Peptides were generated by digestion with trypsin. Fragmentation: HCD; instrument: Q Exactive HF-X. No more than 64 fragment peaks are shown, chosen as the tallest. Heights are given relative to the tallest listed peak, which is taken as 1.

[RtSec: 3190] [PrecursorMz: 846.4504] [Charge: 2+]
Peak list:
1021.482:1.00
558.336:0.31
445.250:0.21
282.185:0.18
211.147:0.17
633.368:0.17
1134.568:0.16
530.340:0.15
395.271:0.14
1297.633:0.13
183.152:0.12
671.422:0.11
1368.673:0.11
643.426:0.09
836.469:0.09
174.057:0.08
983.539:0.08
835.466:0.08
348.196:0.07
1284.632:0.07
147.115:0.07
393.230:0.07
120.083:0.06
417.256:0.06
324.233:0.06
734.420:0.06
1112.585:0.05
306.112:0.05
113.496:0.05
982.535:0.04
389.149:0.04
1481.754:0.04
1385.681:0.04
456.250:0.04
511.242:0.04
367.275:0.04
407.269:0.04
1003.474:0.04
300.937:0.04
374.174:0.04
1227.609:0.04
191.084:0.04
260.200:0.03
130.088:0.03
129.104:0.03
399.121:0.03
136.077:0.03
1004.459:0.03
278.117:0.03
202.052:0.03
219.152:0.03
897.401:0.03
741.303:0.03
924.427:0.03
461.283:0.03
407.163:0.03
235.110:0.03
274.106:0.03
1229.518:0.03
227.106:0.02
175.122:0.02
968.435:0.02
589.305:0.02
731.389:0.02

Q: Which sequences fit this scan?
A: LPIAYIPTGSGNDFAR
Confidence: confident

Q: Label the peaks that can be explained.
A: {"1021.482": "y10", "558.336": "b5", "445.250": "internal PIAY", "282.185": "internal PIA", "211.147": "b2", "1134.568": "y11", "530.340": "a5", "395.271": "b4", "1297.633": "y12", "183.152": "a2", "671.422": "b6", "1368.673": "y13", "643.426": "a6", "348.196": "internal IAY", "393.230": "y3", "120.083": "immonium F", "324.233": "b3", "1481.754": "y14", "511.242": "y10++", "367.275": "a4", "1003.474": "y10-H2O", "136.077": "immonium Y", "1004.459": "y10-NH3", "924.427": "y9", "461.283": "internal IAYI", "235.110": "internal AY", "175.122": "y1"}

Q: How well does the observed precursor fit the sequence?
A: With a calculated m/z of 846.4412, the error comes to +10.9 ppm.

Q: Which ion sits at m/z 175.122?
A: m/z 175.122, ion y1, the last residue (R), charge 1+.

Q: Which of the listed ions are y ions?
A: y1, y3, y9, y10, y11, y12, y13 and y14.